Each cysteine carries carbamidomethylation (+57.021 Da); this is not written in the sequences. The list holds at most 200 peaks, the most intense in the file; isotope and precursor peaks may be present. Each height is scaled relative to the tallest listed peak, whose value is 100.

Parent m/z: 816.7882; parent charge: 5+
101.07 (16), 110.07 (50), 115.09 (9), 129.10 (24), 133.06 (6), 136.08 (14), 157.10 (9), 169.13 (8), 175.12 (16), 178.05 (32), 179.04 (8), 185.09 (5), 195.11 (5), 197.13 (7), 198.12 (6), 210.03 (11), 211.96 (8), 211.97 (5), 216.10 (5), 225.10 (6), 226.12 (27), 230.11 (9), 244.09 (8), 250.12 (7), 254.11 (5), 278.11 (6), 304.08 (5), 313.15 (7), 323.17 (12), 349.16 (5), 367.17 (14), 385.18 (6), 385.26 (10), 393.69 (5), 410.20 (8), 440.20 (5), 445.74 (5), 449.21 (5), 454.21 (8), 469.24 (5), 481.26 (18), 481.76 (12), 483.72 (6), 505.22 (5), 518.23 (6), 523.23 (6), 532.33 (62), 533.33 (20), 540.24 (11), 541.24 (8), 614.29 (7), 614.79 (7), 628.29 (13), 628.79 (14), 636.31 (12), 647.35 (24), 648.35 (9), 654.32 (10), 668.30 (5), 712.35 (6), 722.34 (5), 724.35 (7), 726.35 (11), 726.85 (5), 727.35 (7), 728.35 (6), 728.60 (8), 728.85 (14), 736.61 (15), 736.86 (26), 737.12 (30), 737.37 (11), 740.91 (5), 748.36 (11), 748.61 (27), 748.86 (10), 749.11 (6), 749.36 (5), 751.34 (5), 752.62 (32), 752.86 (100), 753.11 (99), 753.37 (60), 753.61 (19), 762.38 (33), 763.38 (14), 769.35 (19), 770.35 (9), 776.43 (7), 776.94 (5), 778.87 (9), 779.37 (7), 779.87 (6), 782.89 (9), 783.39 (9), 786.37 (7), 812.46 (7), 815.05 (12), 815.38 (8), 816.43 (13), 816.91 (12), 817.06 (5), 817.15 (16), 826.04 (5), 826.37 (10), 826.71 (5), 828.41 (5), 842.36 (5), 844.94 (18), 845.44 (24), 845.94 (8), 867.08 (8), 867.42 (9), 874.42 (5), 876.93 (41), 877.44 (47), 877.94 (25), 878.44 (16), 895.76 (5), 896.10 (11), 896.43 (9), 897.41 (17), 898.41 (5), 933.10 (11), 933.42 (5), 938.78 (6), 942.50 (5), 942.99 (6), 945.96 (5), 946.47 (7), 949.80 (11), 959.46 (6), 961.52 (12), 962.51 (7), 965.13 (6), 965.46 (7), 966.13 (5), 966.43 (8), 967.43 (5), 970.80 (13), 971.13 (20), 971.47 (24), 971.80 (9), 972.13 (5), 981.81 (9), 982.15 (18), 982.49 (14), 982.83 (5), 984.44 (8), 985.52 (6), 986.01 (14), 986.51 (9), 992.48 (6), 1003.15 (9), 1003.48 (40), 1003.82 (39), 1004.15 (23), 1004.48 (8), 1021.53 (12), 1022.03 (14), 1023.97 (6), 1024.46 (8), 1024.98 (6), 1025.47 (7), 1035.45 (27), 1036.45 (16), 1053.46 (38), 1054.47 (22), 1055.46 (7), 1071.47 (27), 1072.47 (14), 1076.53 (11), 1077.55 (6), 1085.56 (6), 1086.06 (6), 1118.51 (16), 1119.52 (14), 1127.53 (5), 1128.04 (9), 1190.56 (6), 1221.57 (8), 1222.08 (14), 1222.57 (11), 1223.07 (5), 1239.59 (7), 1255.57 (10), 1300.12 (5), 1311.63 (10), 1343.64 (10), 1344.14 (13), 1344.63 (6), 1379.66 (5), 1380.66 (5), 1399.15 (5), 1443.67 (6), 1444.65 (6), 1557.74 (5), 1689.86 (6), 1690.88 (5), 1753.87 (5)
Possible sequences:
1. TQHSSLDQSSPPQSGVSTSYNHPVLGM(ox)YDAKDDFPLR isolated at M+2 | 95%
Explained intensity: 45% | Backbone bonds with an ion: 25 of 36 | Protein's organism: Homo sapiens | Residues the ladder does not order: T1-Q2, P12-Q13, S14-V16, S17-T18, S19-H22, G26-Y28, P35-L36
Fragment assignments: 101.07 imm. Q; 110.07 imm. H; 136.08 imm. Y; 175.12 y1+; 230.11 b2+; 313.15 internal-PQS; 323.17 internal-PPQ; 349.16 b3-H2O+; 367.17 b3+; 385.18 b7++; 385.26 y3+; 410.20 internal-SPPQ; 440.20 b8-H2O++; 445.74 y7++; 449.21 b8++; 454.21 b4+; 469.24 internal-PQSGV; 481.26 y8++; 481.76 y8++ iso1; 483.72 b9-H2O++; 523.23 b5-H2O+; 532.33 y4+; 533.33 y4+ iso1; 541.24 b5+; 636.31 b6-H2O+; 647.35 y5+; 648.35 y5+ iso1; 654.32 b6+; 722.34 y12++; 751.34 b7-H2O+; 762.38 y6+; 763.38 y6+ iso1; 769.35 b7+; 770.35 b7+ iso1; 778.87 y13++; 779.37 y13++ iso1; 779.87 y13++ iso2; 828.41 y14++; 844.94 y15-CH4SO++; 845.44 y15-CH4SO++ iso1; 845.94 y15-CH4SO++ iso2; 876.93 y15++; 877.44 y15++ iso1; 877.94 y15++ iso2; 878.44 y15++ iso3; 895.76 y24+++; 896.10 y24+++ iso1; 896.43 y24+++ iso2; 897.41 b8+; 898.41 b8+ iso1; 961.52 y8+; 962.51 y8+ iso1; 966.43 b9-H2O+; 970.80 y26+++; 971.13 y26+++ iso1; 971.47 y26+++ iso2; 971.80 y26+++ iso3; 984.44 b9+; 1003.15 y27+++; 1003.48 y27+++ iso1; 1003.82 y27+++ iso2; 1004.15 y27+++ iso3; 1053.46 b10-H2O+; 1054.47 b10-H2O+ iso1; 1055.46 b10-H2O+ iso2; 1071.47 b10+; 1072.47 b10+ iso1; 1076.53 y9+; 1127.53 y19++; 1128.04 y19++ iso1; 1221.57 y21++; 1222.08 y21++ iso1; 1222.57 y21++ iso2; 1223.07 y21++ iso3; 1379.66 y12-CH4SO+; 1380.66 y12-CH4SO+ iso1; 1443.67 y12+

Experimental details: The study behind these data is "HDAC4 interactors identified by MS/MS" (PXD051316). Sample source (organism): Homo sapiens. Experimental condition: strain: SK-LMS-1; material: cell lysate; genotype: HDAC4-GFP expression; treatment: HDAC4-GFP pull-down (GFP-Trap beads); extract: immunoprecipitate, in-gel trypsin digest; method: nano LC-MS/MS, Top20 data-dependent acquisition. Digestion protease: trypsin. Fragmentation | HCD.